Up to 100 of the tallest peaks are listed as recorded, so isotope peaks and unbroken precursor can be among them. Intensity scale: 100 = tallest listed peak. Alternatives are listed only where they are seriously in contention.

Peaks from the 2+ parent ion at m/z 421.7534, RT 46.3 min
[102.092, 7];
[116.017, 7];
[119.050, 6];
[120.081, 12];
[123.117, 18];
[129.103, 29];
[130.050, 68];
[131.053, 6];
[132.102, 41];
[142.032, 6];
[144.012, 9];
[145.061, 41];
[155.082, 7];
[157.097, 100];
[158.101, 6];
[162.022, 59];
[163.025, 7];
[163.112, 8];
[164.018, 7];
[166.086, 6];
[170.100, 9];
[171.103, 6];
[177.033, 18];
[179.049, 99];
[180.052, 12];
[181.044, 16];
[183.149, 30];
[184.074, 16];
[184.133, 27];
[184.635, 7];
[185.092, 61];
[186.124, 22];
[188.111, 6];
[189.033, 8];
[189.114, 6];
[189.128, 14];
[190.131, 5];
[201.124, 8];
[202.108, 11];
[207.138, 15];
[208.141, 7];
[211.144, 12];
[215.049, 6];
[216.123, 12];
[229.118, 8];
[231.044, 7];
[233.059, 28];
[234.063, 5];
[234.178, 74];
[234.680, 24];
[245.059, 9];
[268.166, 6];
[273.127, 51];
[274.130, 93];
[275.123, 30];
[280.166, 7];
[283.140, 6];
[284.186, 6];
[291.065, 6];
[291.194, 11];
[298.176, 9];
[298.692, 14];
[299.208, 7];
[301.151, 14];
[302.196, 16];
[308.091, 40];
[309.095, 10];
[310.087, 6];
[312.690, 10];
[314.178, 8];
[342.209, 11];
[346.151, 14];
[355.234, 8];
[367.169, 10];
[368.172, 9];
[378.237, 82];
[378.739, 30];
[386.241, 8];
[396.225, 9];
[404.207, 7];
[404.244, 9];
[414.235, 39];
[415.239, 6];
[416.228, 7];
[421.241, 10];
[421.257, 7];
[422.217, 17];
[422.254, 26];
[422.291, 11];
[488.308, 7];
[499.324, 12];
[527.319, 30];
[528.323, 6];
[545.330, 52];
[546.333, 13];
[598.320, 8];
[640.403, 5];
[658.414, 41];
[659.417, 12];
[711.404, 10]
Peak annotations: 132.102 -> y1, 157.097 -> a2, 158.101 -> a2 M+1, 185.092 -> b2, 268.166 -> internal PLG, 280.166 -> b3-18, 298.176 -> b3, 299.208 -> internal LGK, 301.151 -> internal GKD, 378.237 -> y7^2+, 378.739 -> y7^2+ M+1, 414.235 -> internal LGKD, 415.239 -> internal LGKD M+1, 488.308 -> y4, 527.319 -> y5-18, 528.323 -> y5-18 M+1, 545.330 -> y5, 546.333 -> y5 M+1, 598.320 -> b6, 640.403 -> y6-18, 658.414 -> y6, 659.417 -> y6 M+1, 711.404 -> b7
Best candidate: SPLGKDLL, 99%
Elemental formula: C38H67N9O12; Theoretical neutral mass: 841.4909 Da; Mass error: +1.6 ppm; Intensity explained: 31%; Backbone bonds with an ion: 6 of 7; Taxon: Mus musculus

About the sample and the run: Sample: Mus musculus. Data were acquired on peptides that had not been treated with a protease. Method used for fragmentation: HCD.